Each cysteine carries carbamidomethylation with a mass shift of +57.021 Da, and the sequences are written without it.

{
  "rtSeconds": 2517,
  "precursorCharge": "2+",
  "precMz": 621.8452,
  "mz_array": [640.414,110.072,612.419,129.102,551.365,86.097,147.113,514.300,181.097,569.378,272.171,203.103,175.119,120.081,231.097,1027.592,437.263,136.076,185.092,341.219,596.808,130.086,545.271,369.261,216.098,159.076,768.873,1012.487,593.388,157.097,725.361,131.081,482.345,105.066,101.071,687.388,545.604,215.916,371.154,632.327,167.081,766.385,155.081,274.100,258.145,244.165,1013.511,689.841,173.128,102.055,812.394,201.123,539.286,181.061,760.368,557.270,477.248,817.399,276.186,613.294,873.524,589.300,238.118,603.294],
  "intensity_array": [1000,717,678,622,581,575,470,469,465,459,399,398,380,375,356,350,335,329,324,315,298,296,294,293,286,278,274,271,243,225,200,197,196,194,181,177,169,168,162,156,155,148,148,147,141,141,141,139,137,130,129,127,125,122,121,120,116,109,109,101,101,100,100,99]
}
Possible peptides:
1. SQPGPPQPLPPK | 0.99
Chemical formula: C57H91N15O16
Protein's organism: Mus musculus
Measured neutral mass: 1241.676 Da
Fragment matches: 147.113: y1; 244.165: y2; 341.219: y3; 873.524: y8; 437.263: y8 2+; 1027.592: y10; 514.300: y10 2+; 216.098: b2; 129.102: y1-H2O; 130.086: y1-NH3; 477.248: PGPPQ internal; 86.097: immonium L/I; 101.071: immonium Q

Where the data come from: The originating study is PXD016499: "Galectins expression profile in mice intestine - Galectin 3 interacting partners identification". The sample was obtained from Mus musculus. Experimental condition: strain: C57BL/6; material: jejunum enterocytes. Protease used: trypsin. Fragmentation type: HCD.